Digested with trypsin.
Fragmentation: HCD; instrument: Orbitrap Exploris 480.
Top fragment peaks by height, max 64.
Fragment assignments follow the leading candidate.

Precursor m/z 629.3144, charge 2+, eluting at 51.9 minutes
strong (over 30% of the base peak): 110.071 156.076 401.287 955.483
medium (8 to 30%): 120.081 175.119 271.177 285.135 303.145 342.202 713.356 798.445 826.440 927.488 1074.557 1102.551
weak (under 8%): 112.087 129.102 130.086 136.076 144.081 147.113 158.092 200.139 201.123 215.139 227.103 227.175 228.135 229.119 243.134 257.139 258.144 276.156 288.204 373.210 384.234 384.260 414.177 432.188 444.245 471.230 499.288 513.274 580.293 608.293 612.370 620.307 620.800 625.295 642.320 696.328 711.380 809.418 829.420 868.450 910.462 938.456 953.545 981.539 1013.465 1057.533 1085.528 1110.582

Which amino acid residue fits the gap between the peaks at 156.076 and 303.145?
gap=147.069; residue=phenylalanine (F); residue mass=147.068

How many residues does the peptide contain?
10 residues long.

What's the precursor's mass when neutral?
1256.614 Da, the result of (m/z minus 1.00728) times 2.

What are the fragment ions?
156.076 y1
955.483 b8
110.071 imm H
1074.557 a9
1102.551 b9
303.145 y2
120.081 imm F
927.488 a8
826.440 b7
713.356 b6
285.135 y2-18
798.445 a7
642.320 b5
200.139 a2
938.456 b8-17
414.177 y3-18
620.800 p-17(2+)
432.188 y3
384.234 b3
620.307 p-18(2+)
696.328 b6-17
112.087 imm R-17
809.418 b7-17
1085.528 b9-17
1013.465 y8-17
513.274 b4
625.295 b5-17
243.134 int LE
215.139 int LE-28
228.135 b2

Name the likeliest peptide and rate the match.
NLREEALEFH
Assignment confidence: 0.99

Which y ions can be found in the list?
y1, y2 and y3.

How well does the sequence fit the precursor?
The deviation from the calculated m/z of 629.3148 is -0.6 ppm.

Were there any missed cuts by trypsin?
1 missed, following R3.